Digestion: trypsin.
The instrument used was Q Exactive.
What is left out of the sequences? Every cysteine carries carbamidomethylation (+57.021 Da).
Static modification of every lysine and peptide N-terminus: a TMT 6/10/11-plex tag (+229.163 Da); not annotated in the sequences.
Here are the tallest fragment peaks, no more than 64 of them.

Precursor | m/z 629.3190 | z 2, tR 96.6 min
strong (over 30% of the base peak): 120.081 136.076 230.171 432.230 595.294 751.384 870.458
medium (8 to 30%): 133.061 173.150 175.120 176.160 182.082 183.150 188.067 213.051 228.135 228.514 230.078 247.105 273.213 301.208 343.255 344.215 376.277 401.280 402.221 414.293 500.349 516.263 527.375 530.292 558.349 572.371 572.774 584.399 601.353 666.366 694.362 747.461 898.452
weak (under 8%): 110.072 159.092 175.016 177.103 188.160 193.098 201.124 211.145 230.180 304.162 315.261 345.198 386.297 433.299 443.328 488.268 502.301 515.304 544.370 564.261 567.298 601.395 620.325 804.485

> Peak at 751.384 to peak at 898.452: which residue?
Taking the difference yields 147.068, in agreement with phenylalanine (F), residue mass 147.068.

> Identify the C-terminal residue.
It is asparagine (N).

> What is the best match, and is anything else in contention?
* SDYVGFINN	high, 99%

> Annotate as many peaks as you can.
[(230.171, "whole tag"), (751.384, "b5"), (120.081, "F immonium"), (595.294, "b3"), (136.076, "Y immonium"), (432.230, "b2"), (870.458, "a6"), (898.452, "b6"), (694.362, "b4"), (230.078, "y2-NH3"), (133.061, "y1"), (666.366, "a4"), (247.105, "y2"), (228.135, "int. IN"), (567.298, "a3")]

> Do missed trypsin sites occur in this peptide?
None were missed.

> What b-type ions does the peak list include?
b2, b3, b4, b5 and b6.